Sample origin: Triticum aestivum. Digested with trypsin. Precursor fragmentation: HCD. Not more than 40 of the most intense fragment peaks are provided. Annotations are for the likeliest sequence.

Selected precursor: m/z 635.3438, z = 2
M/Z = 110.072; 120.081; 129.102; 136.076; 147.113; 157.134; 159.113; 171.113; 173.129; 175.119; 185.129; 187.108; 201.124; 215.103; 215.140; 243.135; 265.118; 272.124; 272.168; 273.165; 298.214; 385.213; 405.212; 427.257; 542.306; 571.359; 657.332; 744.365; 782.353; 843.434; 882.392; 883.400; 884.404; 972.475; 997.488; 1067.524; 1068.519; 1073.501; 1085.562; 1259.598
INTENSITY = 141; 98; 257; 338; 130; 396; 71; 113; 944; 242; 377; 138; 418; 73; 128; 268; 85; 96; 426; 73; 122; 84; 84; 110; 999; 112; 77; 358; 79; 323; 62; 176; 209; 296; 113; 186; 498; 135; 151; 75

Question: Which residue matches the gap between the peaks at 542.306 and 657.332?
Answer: The separation is 115.026, consistent with aspartate (D) at residue mass 115.027.

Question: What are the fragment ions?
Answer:
| m/z | ion |
|---|---|
| 157.134 | a2+ |
| 159.113 | internal-VS-CO |
| 175.119 | y1+ |
| 185.129 | b2+ |
| 187.108 | internal-VS |
| 215.140 | internal-IE-CO |
| 243.135 | internal-IE |
| 298.214 | b3+ |
| 427.257 | b4+ |
| 542.306 | y6+ |
| 657.332 | y7+ |
| 744.365 | y8+ |
| 843.434 | y9+ |
| 972.475 | y10+ |
| 1085.562 | y11+ |

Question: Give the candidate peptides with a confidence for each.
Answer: AIIEVSDPAGAAR (0.99)

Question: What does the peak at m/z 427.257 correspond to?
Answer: m/z 427.257 represents b4+, namely the first 4 residues (AIIE), charge 1+.